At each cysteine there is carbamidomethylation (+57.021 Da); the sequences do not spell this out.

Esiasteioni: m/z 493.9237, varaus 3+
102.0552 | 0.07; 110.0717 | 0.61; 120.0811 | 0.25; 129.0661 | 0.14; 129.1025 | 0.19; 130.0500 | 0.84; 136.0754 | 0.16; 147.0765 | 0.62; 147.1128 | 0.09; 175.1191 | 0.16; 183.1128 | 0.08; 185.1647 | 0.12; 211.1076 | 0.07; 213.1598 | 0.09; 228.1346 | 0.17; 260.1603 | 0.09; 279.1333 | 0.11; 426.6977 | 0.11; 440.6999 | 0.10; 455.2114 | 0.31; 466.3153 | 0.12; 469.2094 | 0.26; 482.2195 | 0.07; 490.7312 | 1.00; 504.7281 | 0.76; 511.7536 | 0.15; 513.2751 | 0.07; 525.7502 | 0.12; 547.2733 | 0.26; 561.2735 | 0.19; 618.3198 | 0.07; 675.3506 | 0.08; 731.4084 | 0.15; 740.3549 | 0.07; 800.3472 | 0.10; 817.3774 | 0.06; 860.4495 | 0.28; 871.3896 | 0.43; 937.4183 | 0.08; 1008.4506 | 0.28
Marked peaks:
* 147.08 = y(1)
* 260.16 = y(2)
* 129.07 = b(2)
* 871.39 = b(8)
* 1008.45 = b(9)
* 504.73 = b(9)(2+)
* 561.27 = b(10)(2+)
* 130.05 = y(1)-NH3
* 185.16 = int LV-CO
* 213.16 = int LV
* 513.28 = int DLRQ
* 110.07 = imm. H
ID: AGDDLRQDHLVIQ
Est. probability: 99%
Theoretical neutral mass: 1478.7478 Da; Explained intensity: 47%; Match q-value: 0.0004; Organism: Plasmodium falciparum; Neutral mass: 1478.749 Da; Peptide ends: one end was not made by the enzyme

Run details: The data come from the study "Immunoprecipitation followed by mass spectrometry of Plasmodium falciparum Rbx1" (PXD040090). The sample analysed here came from Plasmodium falciparum 3D7. Sample conditions: treatment: Myc-Trap immunoprecipitation; extract: anti-Myc immunoprecipitate eluate. Enzyme used for proteolysis: trypsin. Fragmentation was carried out by HCD, with Q Exactive HF as the instrument.